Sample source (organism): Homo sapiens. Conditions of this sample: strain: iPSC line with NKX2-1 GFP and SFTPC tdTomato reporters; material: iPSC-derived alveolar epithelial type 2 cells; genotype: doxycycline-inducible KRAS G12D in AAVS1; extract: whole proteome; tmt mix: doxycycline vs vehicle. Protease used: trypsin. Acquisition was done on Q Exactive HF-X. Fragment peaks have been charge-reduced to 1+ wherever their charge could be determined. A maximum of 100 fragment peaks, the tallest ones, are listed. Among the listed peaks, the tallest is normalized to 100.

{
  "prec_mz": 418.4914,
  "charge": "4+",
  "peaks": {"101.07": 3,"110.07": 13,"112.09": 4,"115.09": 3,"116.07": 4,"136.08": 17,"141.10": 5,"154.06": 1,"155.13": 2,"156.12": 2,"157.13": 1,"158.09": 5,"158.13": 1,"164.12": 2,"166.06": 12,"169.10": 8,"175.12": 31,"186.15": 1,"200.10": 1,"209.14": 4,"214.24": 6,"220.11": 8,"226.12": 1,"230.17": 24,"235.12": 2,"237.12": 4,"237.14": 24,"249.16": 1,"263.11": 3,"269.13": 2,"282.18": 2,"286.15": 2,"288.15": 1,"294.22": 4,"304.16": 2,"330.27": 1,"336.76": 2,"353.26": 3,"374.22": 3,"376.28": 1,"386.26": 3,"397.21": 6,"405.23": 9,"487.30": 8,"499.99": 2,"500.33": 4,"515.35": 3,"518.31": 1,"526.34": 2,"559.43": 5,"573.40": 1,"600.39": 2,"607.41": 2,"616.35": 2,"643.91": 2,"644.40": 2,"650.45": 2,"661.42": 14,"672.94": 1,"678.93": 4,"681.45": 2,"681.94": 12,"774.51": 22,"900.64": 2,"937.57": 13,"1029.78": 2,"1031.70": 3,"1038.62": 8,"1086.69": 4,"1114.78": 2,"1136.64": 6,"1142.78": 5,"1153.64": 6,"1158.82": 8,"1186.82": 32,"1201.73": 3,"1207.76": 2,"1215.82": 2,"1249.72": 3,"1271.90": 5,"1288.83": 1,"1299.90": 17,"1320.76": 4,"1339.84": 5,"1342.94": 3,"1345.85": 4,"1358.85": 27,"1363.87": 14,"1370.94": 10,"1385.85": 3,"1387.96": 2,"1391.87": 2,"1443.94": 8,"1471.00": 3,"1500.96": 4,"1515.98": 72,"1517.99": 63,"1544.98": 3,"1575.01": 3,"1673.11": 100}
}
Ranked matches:
1. VHPALDTYIK(tmt)ER, 0.99
Theoretical neutral mass: 1669.9354 Da
Intensity explained: 27%
From protein: Testis-expressed protein 264 (TEX264, Q9Y6I9)
Order not fixed by the main ion series: V1-H2, P3-A4
Matched peaks: {"175.12": "y1", "230.17": "whole tag", "237.14": "b2", "774.51": "y4", "136.08": "Imm-Y", "661.42": "y3", "937.57": "y5", "110.07": "Imm-H", "405.23": "b4", "1038.62": "y6", "397.21": "internal PALD", "1153.64": "y7", "158.09": "y1-NH3", "209.14": "a2", "112.09": "Imm-R-NH3", "286.15": "y2-H2O", "600.39": "internal IK(tmt)E", "282.18": "internal PAL", "304.16": "y2", "518.31": "b5"}